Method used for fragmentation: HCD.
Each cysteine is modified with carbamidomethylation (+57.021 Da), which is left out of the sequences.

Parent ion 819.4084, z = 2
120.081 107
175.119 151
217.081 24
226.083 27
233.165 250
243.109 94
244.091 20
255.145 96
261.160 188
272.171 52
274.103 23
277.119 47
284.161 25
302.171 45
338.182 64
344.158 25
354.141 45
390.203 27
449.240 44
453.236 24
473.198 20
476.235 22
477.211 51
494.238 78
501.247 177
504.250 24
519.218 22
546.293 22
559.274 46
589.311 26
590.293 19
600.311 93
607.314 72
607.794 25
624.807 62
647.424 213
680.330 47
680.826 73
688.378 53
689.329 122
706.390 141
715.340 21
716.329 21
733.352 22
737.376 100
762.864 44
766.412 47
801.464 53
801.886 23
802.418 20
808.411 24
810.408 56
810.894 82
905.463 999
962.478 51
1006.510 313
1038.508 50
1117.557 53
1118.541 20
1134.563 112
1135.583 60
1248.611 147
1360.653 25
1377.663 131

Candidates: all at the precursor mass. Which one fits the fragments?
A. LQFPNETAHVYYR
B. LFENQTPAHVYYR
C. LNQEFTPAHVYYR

Answer: B
Matching the b and y ions to the spectrum gives 8 for A, 20 for B and 12 for C.

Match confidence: confident, 99%
Annotation: 175.119 y1; 338.182 y2; 501.247 y3; 600.311 y4; 737.376 y5; 808.411 y6; 905.463 y7; 453.236 y7++; 1006.510 y8; 1134.563 y9; 1248.611 y10; 624.807 y10++; 1377.663 y11; 689.329 y11++; 762.864 y12++; 261.160 b2; 390.203 b3; 504.250 b4; 733.352 b6; 1038.508 b9; 559.274 y9-NH3++; 680.330 y11-H2O++; 715.340 b6-H2O; 716.329 b6-NH3; 233.165 a2; 810.408 precursor-H2O++; 810.894 precursor-NH3++; 226.083 internal-EN-H2O; 243.109 internal-NQ; 244.091 internal-EN; 277.119 internal-FE; 344.158 internal-NQT; 473.198 internal-ENQT; 519.218 internal-FENQ; 120.081 F immonium; 680.826 y11-H2O++ M+1